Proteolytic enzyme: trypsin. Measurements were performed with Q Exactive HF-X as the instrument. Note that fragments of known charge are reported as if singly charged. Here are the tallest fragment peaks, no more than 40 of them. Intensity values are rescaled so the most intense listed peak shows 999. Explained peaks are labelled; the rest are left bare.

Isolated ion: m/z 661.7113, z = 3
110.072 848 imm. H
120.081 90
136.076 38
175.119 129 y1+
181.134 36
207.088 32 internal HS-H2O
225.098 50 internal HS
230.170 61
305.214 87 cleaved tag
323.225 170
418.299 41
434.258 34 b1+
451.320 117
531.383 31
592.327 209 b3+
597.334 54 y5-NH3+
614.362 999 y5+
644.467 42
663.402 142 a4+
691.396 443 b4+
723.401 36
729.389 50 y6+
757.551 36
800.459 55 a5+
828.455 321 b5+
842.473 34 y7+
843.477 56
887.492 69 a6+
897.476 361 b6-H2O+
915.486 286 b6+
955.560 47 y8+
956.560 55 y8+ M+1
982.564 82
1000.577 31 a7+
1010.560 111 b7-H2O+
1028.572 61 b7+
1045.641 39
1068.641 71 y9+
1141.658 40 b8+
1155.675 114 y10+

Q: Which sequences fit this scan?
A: (+304.21)-ETGVHSLLIDPLTQR
Reliability: very strong, 99%

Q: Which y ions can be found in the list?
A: y1, y5, y6, y7, y8, y9 and y10.

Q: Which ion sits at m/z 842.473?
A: The signal at m/z 842.473 corresponds to y7+, namely the last 7 residues (IDPLTQR), charge 1+.